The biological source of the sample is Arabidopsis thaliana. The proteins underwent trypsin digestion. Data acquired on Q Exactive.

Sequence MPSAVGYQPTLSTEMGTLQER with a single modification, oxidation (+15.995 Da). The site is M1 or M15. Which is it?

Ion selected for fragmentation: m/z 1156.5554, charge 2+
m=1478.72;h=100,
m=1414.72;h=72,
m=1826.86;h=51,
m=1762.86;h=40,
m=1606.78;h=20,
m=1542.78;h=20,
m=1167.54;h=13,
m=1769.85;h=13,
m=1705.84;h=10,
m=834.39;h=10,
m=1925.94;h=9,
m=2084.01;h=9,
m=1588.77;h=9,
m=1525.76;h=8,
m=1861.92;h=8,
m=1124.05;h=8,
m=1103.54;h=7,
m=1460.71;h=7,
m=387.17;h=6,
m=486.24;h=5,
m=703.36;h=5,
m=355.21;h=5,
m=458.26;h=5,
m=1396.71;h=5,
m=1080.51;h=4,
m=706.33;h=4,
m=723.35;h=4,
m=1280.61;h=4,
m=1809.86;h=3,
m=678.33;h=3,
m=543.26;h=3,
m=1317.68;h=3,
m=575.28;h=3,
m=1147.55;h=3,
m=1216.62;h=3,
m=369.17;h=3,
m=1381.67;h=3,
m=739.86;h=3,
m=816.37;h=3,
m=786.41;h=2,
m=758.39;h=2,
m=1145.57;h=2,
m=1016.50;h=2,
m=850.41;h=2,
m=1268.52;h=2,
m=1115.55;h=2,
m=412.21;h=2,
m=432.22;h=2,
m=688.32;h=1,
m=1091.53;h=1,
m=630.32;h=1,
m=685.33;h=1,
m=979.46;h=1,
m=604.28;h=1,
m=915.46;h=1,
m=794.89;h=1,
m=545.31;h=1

The ion evidence from y13 at 1478.72, y14 at 1606.78 and y16 at 1826.86 matches a modified M15 and not a modification on M1. The answer is M15, corresponding to MPSAVGYQPTLSTEM[+15.9949]GTLQER.

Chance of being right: 99%
Ion assignments:
* 369.17 = b4-H2O
* 387.17 = b4
* 432.22 = y3
* 486.24 = b5
* 543.26 = b6
* 545.31 = y4
* 678.33 = a7
* 688.32 = b7-H2O
* 706.33 = b7
* 739.86 = y13 2+
* 794.89 = y14-H2O 2+
* 816.37 = b8-H2O
* 834.39 = b8
* 850.41 = y7
* 979.46 = y8
* 1016.50 = y9-CH4SO
* 1080.51 = y9
* 1103.54 = y10-CH4SO
* 1145.57 = b11
* 1147.55 = precursor-H2O 2+
* 1167.54 = y10
* 1216.62 = y11-CH4SO
* 1280.61 = y11
* 1381.67 = y12
* 1414.72 = y13-CH4SO
* 1460.71 = y13-H2O
* 1478.72 = y13
* 1542.78 = y14-CH4SO
* 1588.77 = y14-H2O
* 1606.78 = y14
* 1705.84 = y15-CH4SO
* 1762.86 = y16-CH4SO
* 1769.85 = y15
* 1809.86 = y16-NH3
* 1826.86 = y16
* 1925.94 = y17
* 2084.01 = y19